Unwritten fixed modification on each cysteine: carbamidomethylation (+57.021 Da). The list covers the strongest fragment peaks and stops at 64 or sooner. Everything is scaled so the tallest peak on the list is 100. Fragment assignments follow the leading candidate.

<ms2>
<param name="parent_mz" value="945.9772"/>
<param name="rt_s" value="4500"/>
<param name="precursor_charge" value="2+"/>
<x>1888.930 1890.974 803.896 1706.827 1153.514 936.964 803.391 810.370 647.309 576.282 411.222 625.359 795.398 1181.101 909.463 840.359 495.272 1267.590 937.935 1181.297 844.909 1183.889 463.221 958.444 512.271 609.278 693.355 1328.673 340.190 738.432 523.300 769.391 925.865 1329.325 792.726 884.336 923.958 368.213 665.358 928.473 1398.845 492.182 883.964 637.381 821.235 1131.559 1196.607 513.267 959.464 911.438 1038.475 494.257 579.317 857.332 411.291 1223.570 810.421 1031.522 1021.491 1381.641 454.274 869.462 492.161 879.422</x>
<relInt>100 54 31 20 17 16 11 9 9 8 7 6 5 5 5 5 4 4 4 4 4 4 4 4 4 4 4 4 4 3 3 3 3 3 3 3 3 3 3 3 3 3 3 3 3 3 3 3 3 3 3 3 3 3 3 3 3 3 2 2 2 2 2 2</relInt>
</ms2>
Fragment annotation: 463.221: int(EVYA), 494.257: b5-H2O, 512.271: b5, 576.282: y5, 625.359: b6, 647.309: y6, 738.432: b7, 803.391: y14 2+, 810.370: y7, 844.909: y15-H2O 2+, 936.964: precursor-H2O 2+, 1038.475: y9, 1153.514: y10, 1706.827: y15
Rank 1: IATPELIDEVYATANDR
Estimated confidence: almost certain
Precursor error: +1.5 ppm; Explained intensity: 25%; Bond coverage: 9 of 16; Protein: Pimeloyl-ACP methyl ester carboxylesterase (SAMN05444388_10199, A0A1M5FTS3); Precursor neutral mass: 1889.940 Da; Order not fixed by the main ion series: I1-A2, P4-E5, E9-V10, T13-R17

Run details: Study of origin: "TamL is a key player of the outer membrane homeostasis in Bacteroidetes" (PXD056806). Biological source: Flavobacterium johnsoniae. Experimental condition: medium: CYE medium. Enzyme: trypsin. The mass spectrometer used for acquisition was timsTOF Pro.